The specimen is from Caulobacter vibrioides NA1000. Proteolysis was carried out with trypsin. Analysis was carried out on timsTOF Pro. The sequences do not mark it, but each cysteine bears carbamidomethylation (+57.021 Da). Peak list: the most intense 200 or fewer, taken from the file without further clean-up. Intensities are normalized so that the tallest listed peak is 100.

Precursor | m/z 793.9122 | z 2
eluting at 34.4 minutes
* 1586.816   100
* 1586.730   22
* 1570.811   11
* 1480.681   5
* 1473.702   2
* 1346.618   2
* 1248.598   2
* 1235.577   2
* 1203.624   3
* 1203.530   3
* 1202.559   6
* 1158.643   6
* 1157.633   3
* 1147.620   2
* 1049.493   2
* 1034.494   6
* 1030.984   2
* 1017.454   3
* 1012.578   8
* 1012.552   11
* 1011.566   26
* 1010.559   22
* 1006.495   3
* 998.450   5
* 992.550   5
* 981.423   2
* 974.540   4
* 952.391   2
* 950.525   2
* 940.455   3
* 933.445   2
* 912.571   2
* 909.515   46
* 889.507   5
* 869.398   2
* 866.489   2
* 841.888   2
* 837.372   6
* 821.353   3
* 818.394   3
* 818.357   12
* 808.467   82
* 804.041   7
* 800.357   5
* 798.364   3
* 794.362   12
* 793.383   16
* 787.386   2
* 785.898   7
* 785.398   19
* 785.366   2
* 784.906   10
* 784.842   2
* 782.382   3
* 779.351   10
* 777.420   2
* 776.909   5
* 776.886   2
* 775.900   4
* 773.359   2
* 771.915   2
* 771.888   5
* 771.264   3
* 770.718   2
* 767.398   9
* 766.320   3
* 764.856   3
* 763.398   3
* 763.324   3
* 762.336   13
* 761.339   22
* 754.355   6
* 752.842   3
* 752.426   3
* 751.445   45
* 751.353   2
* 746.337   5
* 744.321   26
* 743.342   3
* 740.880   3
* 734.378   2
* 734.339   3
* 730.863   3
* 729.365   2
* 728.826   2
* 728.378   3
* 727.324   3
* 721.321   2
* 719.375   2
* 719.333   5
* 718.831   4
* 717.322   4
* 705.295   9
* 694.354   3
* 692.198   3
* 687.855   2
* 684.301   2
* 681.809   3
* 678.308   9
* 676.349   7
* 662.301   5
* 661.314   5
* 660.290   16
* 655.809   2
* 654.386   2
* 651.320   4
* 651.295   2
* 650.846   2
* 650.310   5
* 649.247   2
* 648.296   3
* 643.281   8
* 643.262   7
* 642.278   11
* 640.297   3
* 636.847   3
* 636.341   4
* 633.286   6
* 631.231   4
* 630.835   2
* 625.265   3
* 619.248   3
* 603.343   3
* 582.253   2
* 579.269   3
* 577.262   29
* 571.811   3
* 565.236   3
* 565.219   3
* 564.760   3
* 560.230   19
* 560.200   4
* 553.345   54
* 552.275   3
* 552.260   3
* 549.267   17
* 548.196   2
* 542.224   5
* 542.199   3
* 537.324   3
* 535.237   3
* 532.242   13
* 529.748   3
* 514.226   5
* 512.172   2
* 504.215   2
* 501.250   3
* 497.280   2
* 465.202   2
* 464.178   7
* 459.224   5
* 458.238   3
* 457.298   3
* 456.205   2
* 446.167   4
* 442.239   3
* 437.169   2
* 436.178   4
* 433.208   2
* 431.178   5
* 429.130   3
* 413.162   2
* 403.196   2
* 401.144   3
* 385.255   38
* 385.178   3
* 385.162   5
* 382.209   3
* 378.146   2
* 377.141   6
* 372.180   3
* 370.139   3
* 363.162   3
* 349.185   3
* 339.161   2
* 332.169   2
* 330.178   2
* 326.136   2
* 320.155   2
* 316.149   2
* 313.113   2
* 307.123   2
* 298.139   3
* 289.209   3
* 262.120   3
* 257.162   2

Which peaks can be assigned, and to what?
mz,ion
262.120,int. NF
298.139,b3-18
316.149,b3
385.255,y3
413.162,b4-17
464.178,int. SDNF
549.267,a5
553.345,y5
560.230,b5-17
577.262,b5
636.341,y12^2
636.847,y12^2 iso1
650.310,a6
654.386,y6
678.308,b6
751.445,y7
761.339,b7-18
762.336,b7-18 iso1
779.351,b7
784.906,precursor-18^2
785.398,precursor-17^2
785.898,precursor-17^2 iso1
808.467,y8
909.515,y9
992.550,y10-18
1010.559,y10
1011.566,y10 iso1
1017.454,b10-17
1157.633,y11
1202.559,b12
1586.816,precursor

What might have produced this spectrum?
LSDNFTTGPTPAPLR, firm, 99%

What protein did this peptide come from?
Apolipoprotein N-acyltransferase (lnt, Q9AC16), residues 370 to 384.